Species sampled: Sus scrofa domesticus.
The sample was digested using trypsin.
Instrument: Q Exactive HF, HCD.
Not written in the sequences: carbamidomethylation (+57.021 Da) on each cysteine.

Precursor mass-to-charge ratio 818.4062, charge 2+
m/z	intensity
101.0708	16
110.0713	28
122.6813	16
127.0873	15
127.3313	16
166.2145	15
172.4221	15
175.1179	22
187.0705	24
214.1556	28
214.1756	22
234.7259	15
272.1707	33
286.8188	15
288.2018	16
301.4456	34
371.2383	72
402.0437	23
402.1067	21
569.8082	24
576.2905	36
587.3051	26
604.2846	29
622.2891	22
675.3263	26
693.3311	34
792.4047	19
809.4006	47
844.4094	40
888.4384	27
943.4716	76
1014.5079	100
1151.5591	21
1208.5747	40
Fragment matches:
y_1	175.1179
y_2	272.1707
y_3	371.2383
y_5	587.3051
y_7	844.4094
y_8	943.4716
y_9	1014.5079
y_10	1151.5591
y_10++	576.2905
b_2	187.0705
b_6	622.2891
b_7	693.3311
b_8	792.4047
b_6-H2O	604.2846
b_7-H2O	675.3263
precursor-H2O++	809.4006
immonium Q	101.0708
immonium H	110.0713
Call: EGLQGHAVQETDVPR 99%
Mods: none
Precursor mass error: -2.1 ppm
Share of listed intensity explained: 66%
Cleavages seen: 9 of 14
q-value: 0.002
Neutral mass: 1634.798 Da
Cleavage: one end was not made by the enzyme